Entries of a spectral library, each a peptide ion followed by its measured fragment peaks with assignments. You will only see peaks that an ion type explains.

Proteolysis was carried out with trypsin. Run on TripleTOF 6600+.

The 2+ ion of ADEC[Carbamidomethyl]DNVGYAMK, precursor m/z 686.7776
pic 147.113 / 182 <y1>
pic 159.076 / 182 <a2>
pic 349.188 / 364 <y3>
pic 569.278 / 545 <y5>
pic 705.222 / 182 <b6>
pic 897.404 / 999 <y8>
pic 1057.440 / 364 <y9>
pic 1095.398 / 91 <b10>
pic 1168.474 / 273 <y10-H2O>
pic 1186.475 / 182 <y10>
Confidence: 99%

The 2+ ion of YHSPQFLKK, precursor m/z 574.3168
pic 129.102 / 152 <y1-H2O>
pic 234.101 / 30 <b4-H2O 2+>
pic 301.129 / 110 <b2>
pic 565.308 / 61 <precursor-H2O 2+>
pic 760.482 / 61 <y6>
pic 847.505 / 487 <y7>
pic 873.428 / 61 <b7>
pic 984.557 / 61 <y8>
pic 1147.631 / 999 <precursor>
Confidence: 98%

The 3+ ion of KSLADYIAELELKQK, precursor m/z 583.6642
pic 102.054 / 292 <Imm-E>
pic 129.102 / 414 <y1-H2O>
pic 136.077 / 195 <Imm-Y>
pic 147.111 / 195 <y1>
pic 201.123 / 162 <internal-SL>
pic 243.135 / 97 <internal-EL>
pic 444.260 / 130 <y7 2+>
pic 479.783 / 130 <y8 2+>
pic 516.353 / 97 <y4>
pic 645.396 / 291 <y5>
pic 678.345 / 453 <b6>
pic 758.471 / 292 <y6>
pic 791.429 / 292 <b7>
pic 801.938 / 130 <b14 2+>
pic 862.460 / 162 <b8>
pic 887.518 / 391 <y7>
pic 958.551 / 260 <y8>
pic 991.496 / 259 <b9>
pic 1104.606 / 65 <b10>
pic 1233.646 / 65 <b11>
pic 1620.895 / 453 <y14>
pic 1748.983 / 999 <precursor>
Confidence: 99%